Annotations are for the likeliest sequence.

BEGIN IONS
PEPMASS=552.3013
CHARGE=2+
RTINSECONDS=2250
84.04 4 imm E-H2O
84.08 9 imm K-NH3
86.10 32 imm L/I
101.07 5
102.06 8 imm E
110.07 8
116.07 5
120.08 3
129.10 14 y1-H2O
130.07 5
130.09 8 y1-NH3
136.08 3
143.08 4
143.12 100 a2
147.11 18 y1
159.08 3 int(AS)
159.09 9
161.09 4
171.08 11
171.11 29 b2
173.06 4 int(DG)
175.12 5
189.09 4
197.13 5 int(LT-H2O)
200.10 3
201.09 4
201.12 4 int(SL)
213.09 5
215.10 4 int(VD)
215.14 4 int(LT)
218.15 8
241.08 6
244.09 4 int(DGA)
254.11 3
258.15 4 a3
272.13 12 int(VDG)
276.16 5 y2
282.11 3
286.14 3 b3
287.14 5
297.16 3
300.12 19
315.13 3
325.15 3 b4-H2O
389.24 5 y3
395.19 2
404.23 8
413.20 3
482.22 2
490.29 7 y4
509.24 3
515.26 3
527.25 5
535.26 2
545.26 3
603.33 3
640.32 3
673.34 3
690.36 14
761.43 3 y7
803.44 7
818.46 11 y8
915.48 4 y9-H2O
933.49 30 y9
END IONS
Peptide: AVDGASLTIEK - 0.99
Theoretical neutral mass: 1102.5870 Da | From protein: Amino acid/amide ABC transporter ATP-binding protein 1, HAAT family (Pden_3931, A1B903) | Order taken from the database: A1-V2, A5-L7

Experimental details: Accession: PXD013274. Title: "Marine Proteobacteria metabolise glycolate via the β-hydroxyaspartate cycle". The specimen is from Paracoccus denitrificans PD1222. Protease for the digest: trypsin. The mass spectrometer was Q Exactive.